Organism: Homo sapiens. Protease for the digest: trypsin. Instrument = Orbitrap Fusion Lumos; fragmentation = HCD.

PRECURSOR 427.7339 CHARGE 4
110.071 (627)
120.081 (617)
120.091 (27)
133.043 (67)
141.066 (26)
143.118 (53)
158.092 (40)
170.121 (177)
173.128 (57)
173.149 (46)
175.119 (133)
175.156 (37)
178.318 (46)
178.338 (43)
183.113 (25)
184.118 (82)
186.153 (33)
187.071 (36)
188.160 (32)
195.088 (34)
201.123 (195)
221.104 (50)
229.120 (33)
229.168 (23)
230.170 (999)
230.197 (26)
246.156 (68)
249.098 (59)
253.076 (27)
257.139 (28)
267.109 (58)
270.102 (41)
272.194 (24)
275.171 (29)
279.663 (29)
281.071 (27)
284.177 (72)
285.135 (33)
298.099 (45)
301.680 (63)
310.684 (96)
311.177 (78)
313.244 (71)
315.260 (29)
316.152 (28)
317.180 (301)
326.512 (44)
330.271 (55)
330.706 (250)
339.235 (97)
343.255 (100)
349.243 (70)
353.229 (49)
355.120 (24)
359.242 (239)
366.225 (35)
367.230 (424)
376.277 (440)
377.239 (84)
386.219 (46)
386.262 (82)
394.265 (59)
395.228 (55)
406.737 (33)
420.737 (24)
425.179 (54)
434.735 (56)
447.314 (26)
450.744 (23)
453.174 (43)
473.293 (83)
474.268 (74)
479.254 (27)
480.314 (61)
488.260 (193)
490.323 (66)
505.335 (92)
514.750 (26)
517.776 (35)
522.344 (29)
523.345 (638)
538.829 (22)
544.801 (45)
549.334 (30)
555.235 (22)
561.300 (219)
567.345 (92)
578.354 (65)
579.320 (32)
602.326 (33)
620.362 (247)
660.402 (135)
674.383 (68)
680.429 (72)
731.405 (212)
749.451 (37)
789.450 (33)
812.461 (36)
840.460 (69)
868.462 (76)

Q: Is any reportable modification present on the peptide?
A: Yes. To be listed: a TMT 6/10/11-plex tag on the N-terminus and carbamidomethylation on C5.

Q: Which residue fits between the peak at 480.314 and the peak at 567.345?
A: Gap: 87.031 | Match: serine (S) | Residue mass: 87.032

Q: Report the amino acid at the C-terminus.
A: Arginine, symbol R.

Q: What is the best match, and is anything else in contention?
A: (tmt)-HLSLC(cam)HGLSDLAR
Conf.: very high, 99%
Other possibilities: none in contention

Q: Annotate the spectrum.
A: immonium H (110.07), immonium C(cam) (133.04), y1-NH3 (158.09), y1 (175.12), b1++ (184.12), whole tag (230.17), y2 (246.16), b3-H2O++ (275.17), b3++ (284.18), internal LSD (316.15), b6+++ (326.51), a1 (339.24), internal C(cam)HG (355.12), y3 (359.24), b1 (367.23), b5++ (420.74), y8++ (434.74), y4 (474.27), b2 (480.31), b11+++ (488.26), y9++ (514.75), b7++ (517.78), b3-H2O (549.33), y5 (561.30), b3 (567.35), y6 (674.38), b4 (680.43), y7 (731.41), a5 (812.46), b5 (840.46), y8 (868.46)

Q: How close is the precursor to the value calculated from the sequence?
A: The m/z calculates to 427.7345, so the error is -1.4 ppm.

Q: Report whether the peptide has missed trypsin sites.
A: No site was missed.

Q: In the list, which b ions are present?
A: b1, b2, b3, b4, b5, b6, b7 and b11.